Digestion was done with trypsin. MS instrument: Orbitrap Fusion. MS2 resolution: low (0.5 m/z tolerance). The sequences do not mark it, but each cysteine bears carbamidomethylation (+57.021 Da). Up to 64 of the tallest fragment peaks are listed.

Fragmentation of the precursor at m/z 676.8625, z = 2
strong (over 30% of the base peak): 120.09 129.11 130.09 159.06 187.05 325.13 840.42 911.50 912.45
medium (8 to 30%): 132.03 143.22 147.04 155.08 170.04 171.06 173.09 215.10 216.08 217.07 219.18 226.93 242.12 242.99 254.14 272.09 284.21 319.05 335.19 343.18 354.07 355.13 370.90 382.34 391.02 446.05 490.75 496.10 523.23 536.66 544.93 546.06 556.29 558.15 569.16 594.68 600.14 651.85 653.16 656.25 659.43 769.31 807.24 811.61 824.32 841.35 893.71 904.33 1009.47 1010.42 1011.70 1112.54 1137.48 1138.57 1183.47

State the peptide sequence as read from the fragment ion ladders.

In neutral form, the 2+ precursor at m/z 676.8625 has a mass of 1351.710 Da.

Stepping through the y ions from the C-terminus, beginning from water plus a proton (19.018):
y1 147.04: +128.02 = K/Q
y2 284.21: +137.17 = H
y3 355.13: +70.92 = A
y 656.25: +301.12 = possibly D + W
y 769.31: +113.06 = L/I
y 840.42: +71.11 = A
y 911.50: +71.08 = A
y 1010.42: +98.92 = V
Mass difference, last y ion to MH+: 342.30 = possibly R + W

The b ladder begins at 1.007 (a proton) and is read from the N-terminus:
b2 171.06: +170.05 = possibly A + V, or G + L/I
b3 242.12: +71.06 = A
b4 343.18: +101.06 = T

What the steps support is [170.05]ATVAAL[301.12]AH(K/Q); they leave the rest open. Mass does not tell L from I, so L stands for either.

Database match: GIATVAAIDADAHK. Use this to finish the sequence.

170.05: GI, 170.106 by calculation
301.12: DAD, 301.091 by calculation
Calculated mass 1351.710 Da; observed 1351.710 Da.

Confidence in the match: 99%
Peak identities: 147.04 (y1 +K); 284.21 (y2 +H); 355.13 (y3 +A); 656.25 (y6 +DAD); 769.31 (y7 +I); 840.42 (y8 +A); 911.50 (y9 +A); 1010.42 (y10 +V); 171.06 (b2 +GI); 242.12 (b3 +A); 343.18 (b4 +T); 129.11 (y1-H2O); 523.23 (y5-H2O); 325.13 (b4-H2O); 556.29 (y11++ or a7); 841.35 (y8 13C); 912.45 (y9 13C)